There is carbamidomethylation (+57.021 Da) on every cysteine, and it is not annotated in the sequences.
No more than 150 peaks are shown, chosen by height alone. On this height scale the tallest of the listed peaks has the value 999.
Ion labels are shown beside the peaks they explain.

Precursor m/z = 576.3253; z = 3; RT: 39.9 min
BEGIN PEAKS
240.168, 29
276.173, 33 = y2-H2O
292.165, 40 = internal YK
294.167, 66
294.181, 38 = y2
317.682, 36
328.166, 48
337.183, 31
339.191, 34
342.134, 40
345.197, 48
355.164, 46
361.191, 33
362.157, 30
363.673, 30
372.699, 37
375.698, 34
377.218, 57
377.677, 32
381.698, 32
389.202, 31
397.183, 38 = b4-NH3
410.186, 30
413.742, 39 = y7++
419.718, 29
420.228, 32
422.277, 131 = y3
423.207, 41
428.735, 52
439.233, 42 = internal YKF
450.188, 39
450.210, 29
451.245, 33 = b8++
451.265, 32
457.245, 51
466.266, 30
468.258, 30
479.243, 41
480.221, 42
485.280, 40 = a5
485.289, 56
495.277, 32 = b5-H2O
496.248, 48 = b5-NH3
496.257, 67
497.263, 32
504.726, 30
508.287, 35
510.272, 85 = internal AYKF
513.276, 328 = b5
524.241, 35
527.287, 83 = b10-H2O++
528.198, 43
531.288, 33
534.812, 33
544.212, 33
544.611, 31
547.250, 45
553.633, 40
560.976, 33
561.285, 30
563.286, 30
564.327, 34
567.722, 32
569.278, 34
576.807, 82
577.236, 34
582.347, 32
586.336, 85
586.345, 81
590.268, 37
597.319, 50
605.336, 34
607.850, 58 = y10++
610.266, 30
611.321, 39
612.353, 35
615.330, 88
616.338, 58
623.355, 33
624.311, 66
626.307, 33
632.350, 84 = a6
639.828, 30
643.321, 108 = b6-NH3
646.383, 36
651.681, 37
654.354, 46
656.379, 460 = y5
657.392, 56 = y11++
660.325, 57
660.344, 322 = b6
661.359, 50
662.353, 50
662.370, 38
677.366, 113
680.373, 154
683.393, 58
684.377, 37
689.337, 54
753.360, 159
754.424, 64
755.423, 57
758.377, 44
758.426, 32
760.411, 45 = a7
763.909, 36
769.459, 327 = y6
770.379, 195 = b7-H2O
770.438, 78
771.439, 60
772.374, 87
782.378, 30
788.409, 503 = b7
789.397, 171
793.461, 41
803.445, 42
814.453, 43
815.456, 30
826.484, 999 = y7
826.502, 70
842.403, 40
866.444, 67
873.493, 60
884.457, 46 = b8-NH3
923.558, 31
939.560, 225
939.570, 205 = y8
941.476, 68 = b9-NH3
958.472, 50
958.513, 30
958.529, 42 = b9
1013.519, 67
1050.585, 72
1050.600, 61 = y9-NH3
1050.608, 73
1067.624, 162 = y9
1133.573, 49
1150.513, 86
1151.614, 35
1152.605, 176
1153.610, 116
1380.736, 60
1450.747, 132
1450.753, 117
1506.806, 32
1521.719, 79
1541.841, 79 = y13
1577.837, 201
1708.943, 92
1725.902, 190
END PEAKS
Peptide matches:
1. GKNNVFQIGLAYKFK (confident, 99%)
Chemical formula: C82H127N21O20 | Calculated mass: 1725.9566 Da | Mass error: -1.5 ppm | Share of listed intensity explained: 42% | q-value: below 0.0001 | Measured neutral mass: 1725.954 Da

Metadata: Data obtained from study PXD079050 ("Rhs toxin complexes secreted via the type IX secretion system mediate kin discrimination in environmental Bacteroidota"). The sample analysed here came from Chryseobacterium nematophagum. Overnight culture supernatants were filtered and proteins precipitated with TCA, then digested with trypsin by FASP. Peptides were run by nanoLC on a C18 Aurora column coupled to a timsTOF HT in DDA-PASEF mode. Conditions of this sample: material: culture supernatant (secreted proteins); time: overnight culture; extract: TCA precipitation. The enzyme used for digestion was trypsin. Analysis was carried out on timsTOF HT.